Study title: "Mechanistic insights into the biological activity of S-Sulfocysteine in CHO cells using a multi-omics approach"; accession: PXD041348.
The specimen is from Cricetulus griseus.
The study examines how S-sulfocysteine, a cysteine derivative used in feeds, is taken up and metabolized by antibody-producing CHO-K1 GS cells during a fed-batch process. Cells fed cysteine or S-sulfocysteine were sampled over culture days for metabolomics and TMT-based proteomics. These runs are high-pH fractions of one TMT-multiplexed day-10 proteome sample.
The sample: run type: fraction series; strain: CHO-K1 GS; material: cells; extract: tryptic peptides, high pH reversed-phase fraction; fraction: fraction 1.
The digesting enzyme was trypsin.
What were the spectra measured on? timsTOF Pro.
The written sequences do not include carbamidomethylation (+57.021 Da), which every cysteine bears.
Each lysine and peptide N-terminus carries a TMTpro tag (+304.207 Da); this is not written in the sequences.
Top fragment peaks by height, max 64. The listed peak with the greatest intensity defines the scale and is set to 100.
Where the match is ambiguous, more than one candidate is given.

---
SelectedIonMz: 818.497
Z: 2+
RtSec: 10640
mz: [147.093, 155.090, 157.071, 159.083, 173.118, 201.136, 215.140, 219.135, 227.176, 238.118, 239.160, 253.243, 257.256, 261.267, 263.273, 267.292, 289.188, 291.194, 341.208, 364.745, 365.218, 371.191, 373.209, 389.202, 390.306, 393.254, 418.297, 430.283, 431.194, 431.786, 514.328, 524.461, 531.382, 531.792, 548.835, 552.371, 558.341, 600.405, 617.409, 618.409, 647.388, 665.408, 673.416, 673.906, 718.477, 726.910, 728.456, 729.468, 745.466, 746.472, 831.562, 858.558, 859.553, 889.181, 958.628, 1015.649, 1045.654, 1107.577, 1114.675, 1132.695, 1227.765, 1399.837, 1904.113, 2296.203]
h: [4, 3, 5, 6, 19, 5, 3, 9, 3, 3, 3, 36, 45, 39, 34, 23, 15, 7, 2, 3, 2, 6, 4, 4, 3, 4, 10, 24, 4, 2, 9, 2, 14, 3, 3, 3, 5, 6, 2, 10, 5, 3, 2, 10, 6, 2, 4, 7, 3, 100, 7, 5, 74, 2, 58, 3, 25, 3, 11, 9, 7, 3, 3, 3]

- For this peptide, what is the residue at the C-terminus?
  The residue is leucine or isoleucine (L/I).

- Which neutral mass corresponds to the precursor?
  A neutral mass of 1634.979 Da follows from (m/z − 1.00728) × 2.

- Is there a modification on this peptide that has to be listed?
  No, nothing to report.

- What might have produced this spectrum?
  1) LISQIVSSITASL	confident, 99%

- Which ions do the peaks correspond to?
  215.140 -> int(IT), 219.135 -> y2, 373.209 -> y4-H2O, 389.202 -> int(SSIT), 390.306 -> a1, 418.297 -> b1, 531.382 -> b2, 600.405 -> b3-H2O, 618.409 -> b3, 718.477 -> a4, 728.456 -> b4-H2O, 746.472 -> b4, 831.562 -> a5, 859.553 -> b5, 958.628 -> b6, 1045.654 -> b7, 1114.675 -> b8-H2O, 1132.695 -> b8, 1227.765 -> b9-H2O, 1399.837 -> b11-H2O

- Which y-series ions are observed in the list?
  y2.

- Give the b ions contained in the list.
  b1, b2, b3, b4, b5, b6, b7 and b8.